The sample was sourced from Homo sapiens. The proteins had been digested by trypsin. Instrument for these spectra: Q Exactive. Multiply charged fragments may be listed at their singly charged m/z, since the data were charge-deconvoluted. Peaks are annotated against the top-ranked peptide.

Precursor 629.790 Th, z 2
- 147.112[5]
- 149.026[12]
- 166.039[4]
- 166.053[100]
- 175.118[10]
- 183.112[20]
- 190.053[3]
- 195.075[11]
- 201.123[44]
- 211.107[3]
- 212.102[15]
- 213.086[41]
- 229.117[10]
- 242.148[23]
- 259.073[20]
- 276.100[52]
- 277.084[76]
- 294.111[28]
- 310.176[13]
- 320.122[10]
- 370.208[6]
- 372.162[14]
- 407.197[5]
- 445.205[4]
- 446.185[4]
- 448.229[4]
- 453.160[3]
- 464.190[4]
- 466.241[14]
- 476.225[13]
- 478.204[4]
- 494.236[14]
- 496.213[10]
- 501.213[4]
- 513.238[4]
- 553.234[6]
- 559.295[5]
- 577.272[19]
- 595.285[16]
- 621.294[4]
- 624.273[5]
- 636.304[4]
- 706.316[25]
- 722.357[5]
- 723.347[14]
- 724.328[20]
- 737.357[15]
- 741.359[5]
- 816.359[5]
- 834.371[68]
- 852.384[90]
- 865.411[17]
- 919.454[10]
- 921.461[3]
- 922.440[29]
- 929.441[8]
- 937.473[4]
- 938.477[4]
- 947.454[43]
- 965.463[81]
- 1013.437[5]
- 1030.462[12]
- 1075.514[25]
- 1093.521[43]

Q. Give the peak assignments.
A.
166.053: y1 +M[Oxidation]
294.111: y2 +Q
407.197: y3 +L
1030.462: y9
229.117: b2 +EV
494.236: b5 +AGH
595.285: b6 +T
724.328: b7 +E
852.384: b8 +Q
965.463: b9 +L
1093.521: b10 +Q
276.100: y2-H2O
277.084: y2-NH3
1013.437: y9-NH3
211.107: b2-H2O
476.225: b5-H2O
577.272: b6-H2O
706.316: b7-H2O
834.371: b8-H2O
947.454: b9-H2O
1075.514: b10-H2O
201.123: a2
466.241: a5
937.473: a9
242.148: int QL
370.208: int QLQ
496.213: int HTEQ
938.477: a9 M+1

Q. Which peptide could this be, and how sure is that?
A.
1. EVAGHTEQLQM[Oxidation] (secure)

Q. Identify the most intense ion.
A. Assignment for m/z 166.053: y1, i.e. the last residue (M), charge 1+.

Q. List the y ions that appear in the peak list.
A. y1, y2, y3 and y9.